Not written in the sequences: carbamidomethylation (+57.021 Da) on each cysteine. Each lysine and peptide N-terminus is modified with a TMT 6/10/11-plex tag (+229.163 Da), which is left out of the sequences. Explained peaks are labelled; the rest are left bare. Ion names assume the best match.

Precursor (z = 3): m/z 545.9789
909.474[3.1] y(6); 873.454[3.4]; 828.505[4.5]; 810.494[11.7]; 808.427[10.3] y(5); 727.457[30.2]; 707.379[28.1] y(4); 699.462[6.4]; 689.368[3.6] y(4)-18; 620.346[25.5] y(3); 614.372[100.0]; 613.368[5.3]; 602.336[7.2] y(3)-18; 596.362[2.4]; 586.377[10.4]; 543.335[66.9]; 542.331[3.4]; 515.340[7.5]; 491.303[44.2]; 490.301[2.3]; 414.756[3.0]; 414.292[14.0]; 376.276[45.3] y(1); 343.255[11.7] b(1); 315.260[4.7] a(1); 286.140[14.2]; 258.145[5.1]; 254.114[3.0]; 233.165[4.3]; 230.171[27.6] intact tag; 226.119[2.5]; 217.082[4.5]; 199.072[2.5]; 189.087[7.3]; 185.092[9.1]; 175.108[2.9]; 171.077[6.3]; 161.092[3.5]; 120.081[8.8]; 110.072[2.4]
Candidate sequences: {"IRIN(deam)TTSDEK": 0.75, "IRIN(deam)TTSEDK": 0.10}
Neutral mass: 1634.915 Da

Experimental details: Species sampled: Mus musculus.